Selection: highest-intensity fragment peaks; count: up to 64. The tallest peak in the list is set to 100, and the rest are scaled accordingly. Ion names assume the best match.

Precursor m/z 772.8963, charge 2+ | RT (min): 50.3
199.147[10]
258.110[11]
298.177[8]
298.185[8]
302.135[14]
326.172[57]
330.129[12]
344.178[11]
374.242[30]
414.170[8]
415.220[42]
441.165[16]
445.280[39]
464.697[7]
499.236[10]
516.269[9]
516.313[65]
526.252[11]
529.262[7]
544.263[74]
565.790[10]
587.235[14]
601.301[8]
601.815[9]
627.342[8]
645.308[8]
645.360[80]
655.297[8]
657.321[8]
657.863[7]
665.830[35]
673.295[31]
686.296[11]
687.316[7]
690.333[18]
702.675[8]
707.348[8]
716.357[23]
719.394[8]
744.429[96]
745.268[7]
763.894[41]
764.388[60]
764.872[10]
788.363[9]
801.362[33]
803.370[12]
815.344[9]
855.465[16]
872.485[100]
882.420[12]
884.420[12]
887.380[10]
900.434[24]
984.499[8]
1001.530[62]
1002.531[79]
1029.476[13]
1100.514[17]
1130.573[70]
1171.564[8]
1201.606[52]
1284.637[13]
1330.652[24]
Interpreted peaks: 258.110 int. EQ, 302.135 int. TEA, 326.172 b3-H2O, 330.129 int. EAE, 344.178 b3, 374.242 y3, 415.220 b4, 445.280 y4, 516.269 a5, 516.313 y5, 526.252 b5-H2O, 544.263 b5, 565.790 y10++, 601.301 y11++, 627.342 y6-H2O, 645.360 y6, 655.297 b6-H2O, 657.321 y12-NH3++, 665.830 y12++, 707.348 y13-H2O++, 716.357 y13++, 744.429 y7, 763.894 p-H2O++, 764.388 p-NH3++, 801.362 b7, 855.465 y8-NH3, 872.485 y8, 882.420 b8-H2O, 900.434 b8, 984.499 y9-NH3, 1001.530 y9, 1029.476 b9, 1100.514 b10, 1130.573 y10, 1171.564 b11, 1201.606 y11, 1284.637 b12, 1330.652 y12
What it could be:
#1 LTEAEEQVEAALNK	secure
Mods: none; Chemical formula: C65H109N17O26; Calculated mass: 1543.7730 Da; Intensity explained: 78%; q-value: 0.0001; Residues the ladder does not order: N13-K14

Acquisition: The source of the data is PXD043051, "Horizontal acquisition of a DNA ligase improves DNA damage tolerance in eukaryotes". Origin (species): Adineta vaga. Sample conditions: material: whole animal soluble protein extract. Digestion was done with trypsin. Which instrument? timsTOF Pro.